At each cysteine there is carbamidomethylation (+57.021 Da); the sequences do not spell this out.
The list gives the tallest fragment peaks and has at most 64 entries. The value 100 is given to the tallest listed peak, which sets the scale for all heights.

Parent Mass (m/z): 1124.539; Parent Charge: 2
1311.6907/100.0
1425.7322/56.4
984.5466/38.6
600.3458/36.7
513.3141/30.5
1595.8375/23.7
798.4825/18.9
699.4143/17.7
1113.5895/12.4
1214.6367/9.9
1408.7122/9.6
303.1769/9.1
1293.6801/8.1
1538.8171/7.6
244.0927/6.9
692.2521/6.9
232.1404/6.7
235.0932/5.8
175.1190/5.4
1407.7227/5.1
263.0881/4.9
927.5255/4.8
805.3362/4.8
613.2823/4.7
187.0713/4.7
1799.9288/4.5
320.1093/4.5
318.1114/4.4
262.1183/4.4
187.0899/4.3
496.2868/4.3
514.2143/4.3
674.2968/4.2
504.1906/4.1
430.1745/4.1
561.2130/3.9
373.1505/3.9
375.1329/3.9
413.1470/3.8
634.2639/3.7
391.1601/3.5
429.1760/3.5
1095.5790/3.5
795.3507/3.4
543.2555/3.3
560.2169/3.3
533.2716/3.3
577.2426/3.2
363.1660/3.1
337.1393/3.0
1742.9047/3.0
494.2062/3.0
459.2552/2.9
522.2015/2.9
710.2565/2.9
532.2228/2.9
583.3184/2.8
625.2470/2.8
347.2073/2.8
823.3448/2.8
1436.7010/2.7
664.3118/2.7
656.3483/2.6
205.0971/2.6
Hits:
1. MMGEGFGINPTEGEVVSPIAGR [99%]
Modifications: none
Elemental formula: C96H154N26O32S2
Bond coverage: 19 of 21
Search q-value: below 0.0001
Neutral mass: 2247.063 Da
Residues whose order the peaks leave open: P18-I19
Peak annotations: y1 175.12 | internal-GE 187.07 | internal-GF 205.10 | y2 232.14 | a2 235.09 | internal-GEG 244.09 | internal-GFG 262.12 | b2 263.09 | y3 303.18 | internal-MGE 318.11 | b3 320.11 | internal-MGEG 375.13 | internal-GEGF 391.16 | y5-NH3 496.29 | y5 513.31 | internal-PTEGE 514.21 | y6-NH3 583.32 | y6 600.35 | internal-PTEGEV 613.28 | y13++ 656.35 | b7-H2O 692.25 | y7 699.41 | b7 710.26 | a8 795.35 | y8 798.48 | b8-H2O 805.34 | b8 823.34 | y9 927.53 | y10 984.55 | y11-H2O 1095.58 | y11 1113.59 | y12 1214.64 | y13-H2O 1293.68 | y13 1311.69 | y14-H2O 1407.72 | y14-NH3 1408.71 | y14 1425.73 | y15 1538.82 | y16 1595.84 | y17 1742.90 | y18 1799.93

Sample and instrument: The sample was sourced from Staphylococcus aureus. Recorded for this sample: strain: SA191REV (sequence type 239); material: cells; medium: LB. Digestion of the proteins employed trypsin. Analysis was carried out on Q Exactive HF.